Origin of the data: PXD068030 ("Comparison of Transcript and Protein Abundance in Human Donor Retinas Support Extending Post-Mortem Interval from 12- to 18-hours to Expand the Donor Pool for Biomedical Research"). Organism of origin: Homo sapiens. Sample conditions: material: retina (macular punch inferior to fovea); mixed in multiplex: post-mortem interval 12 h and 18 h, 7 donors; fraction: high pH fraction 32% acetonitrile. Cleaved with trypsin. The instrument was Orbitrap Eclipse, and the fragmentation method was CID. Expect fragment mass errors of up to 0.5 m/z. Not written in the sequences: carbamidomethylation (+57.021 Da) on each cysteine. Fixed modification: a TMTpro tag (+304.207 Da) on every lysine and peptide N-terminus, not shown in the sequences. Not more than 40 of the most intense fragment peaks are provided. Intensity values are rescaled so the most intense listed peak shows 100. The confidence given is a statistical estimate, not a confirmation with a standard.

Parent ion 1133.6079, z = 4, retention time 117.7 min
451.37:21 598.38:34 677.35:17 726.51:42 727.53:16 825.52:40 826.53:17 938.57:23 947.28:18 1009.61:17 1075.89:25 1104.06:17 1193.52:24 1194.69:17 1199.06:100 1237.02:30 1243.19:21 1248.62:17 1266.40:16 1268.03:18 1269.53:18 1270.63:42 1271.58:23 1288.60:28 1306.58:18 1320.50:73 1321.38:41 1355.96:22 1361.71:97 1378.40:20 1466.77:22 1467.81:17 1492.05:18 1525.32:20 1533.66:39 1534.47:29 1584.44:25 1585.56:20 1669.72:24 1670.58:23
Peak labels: 451.37: y(1), 598.38: y(2), 677.35: b(9)++, 726.51: y(3), 727.53: y(3) iso1, 825.52: y(4), 826.53: y(4) iso1, 938.57: y(5), 947.28: y(15)++, 1009.61: y(6), 1194.69: y(8), 1270.63: b(20)++, 1320.50: b(21)++, 1466.77: b(10), 1467.81: b(10) iso1, 1492.05: b(24)++, 1533.66: y(26)++, 1584.44: b(26)++, 1669.72: b(28)++
Best match: M[+15.9949]DVLQFLEGIPVDENAVHVLVDNNGQGLGQALVQFK
Assignment confidence: fairly confident, 90%
Theoretical neutral mass: 4530.4078 Da
Matched intensity: 45%
Bonds covered: 13 of 35
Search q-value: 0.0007
Protein: RNA-binding protein 12 (RBM12, Q9NTZ6)
Position in protein: 558-593
Organism: Homo sapiens
Measured neutral mass: 4530.402 Da
Order taken from the database: M1-G9, P11-L20, D22-N24, G25-Q26, G27-L28, G29-Q30